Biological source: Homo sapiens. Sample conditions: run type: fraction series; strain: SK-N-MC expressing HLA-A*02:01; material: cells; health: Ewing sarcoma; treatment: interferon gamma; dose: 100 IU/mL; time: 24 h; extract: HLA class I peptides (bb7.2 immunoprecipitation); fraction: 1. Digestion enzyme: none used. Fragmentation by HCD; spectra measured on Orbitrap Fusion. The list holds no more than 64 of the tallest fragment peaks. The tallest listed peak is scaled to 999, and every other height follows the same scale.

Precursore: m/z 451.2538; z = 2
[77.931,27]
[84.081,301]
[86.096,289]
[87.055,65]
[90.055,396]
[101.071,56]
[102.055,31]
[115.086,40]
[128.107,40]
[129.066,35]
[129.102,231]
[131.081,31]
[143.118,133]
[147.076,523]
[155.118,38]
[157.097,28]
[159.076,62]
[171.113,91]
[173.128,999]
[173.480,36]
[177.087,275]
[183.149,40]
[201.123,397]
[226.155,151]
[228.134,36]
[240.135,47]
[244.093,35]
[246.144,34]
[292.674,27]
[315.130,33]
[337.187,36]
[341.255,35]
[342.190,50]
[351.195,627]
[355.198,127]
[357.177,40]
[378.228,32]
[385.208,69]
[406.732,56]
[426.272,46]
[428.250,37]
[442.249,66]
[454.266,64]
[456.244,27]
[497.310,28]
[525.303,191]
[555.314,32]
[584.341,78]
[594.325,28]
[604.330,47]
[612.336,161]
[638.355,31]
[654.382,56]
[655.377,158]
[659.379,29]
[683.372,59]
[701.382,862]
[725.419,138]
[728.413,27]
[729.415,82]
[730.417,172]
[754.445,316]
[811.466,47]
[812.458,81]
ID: SLPKEVASA [99%]
PTMs: none | Chemical formula: C39H68N10O14 | Calculated monoisotopic mass: 900.4916 Da | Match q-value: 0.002 | Protein match: Deoxynucleoside triphosphate triphosphohydrolase SAMHD1 (SAMHD1, Q9Y3Z3) | Protein positions: 475-483 | Observed mass: 900.493 Da | Residues the ladder does not order: S1-L2
Explained peaks: 173.128 a(2), 701.382 y(7), 351.195 y(7)++, 201.123 b(2), 90.055 y(1), 84.081 K-NH3 immonium, 86.096 L/I immonium, 177.087 y(2), 525.303 internal PKEVA, 612.336 internal PKEVAS, 226.155 internal PK, 725.419 b(7), 143.118 internal VA-CO, 355.198 internal PKE, 171.113 internal VA, 812.458 b(8), 442.249 precursor-H2O++, 454.266 internal PKEV, 159.076 y(2)-H2O, 683.372 y(7)-H2O, 654.382 b(6), 406.732 b(8)++, 342.190 y(7)-H2O++, 604.330 y(6), 426.272 b(4), 428.250 internal KEVA, 337.187 internal PKE-H2O, 555.314 b(5), 102.055 E immonium